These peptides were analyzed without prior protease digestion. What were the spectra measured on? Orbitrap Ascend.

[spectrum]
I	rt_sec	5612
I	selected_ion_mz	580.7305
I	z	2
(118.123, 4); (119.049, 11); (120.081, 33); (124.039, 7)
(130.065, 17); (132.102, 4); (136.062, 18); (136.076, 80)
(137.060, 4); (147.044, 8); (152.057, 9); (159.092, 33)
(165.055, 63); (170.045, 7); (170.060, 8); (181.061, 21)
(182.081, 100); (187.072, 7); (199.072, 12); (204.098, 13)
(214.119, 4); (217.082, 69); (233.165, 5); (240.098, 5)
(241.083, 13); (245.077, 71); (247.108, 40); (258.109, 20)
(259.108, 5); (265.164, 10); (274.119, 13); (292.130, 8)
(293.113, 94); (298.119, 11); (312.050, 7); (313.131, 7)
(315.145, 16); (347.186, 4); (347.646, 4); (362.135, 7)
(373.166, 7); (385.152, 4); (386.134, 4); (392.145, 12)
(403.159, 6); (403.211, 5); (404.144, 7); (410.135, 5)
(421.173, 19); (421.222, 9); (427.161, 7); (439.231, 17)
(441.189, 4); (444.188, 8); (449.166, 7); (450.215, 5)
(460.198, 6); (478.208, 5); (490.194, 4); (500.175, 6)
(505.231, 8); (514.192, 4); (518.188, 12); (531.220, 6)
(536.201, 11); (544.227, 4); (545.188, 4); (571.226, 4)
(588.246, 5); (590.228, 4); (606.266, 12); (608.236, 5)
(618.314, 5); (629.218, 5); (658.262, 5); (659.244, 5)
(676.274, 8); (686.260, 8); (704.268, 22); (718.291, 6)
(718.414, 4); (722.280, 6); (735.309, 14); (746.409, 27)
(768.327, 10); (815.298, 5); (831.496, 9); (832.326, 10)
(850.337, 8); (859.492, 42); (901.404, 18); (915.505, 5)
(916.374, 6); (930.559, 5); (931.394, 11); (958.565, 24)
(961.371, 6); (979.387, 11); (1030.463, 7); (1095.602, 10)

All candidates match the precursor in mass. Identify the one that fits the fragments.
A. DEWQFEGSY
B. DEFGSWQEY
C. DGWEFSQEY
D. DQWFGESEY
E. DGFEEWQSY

B fits best.

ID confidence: almost certain
Ions assigned: 182.081 (y1), 916.374 (y7), 245.077 (b2), 392.145 (b3), 449.166 (b4), 536.201 (b5), 722.280 (b6), 850.337 (b7), 979.387 (b8), 293.113 (y2-H2O), 421.173 (y3-H2O), 608.236 (y4-NH3), 518.188 (b5-H2O), 704.268 (b6-H2O), 832.326 (b7-H2O), 961.371 (b8-H2O), 217.082 (a2), 240.098 (internal-QE-H2O), 258.109 (internal-QE), 274.119 (internal-SW), 292.130 (internal-FGS), 315.145 (internal-WQ), 444.188 (internal-WQE), 478.208 (internal-FGSW), 531.220 (internal-SWQE), 120.081 (imm. F), 136.076 (imm. Y), 159.092 (imm. W)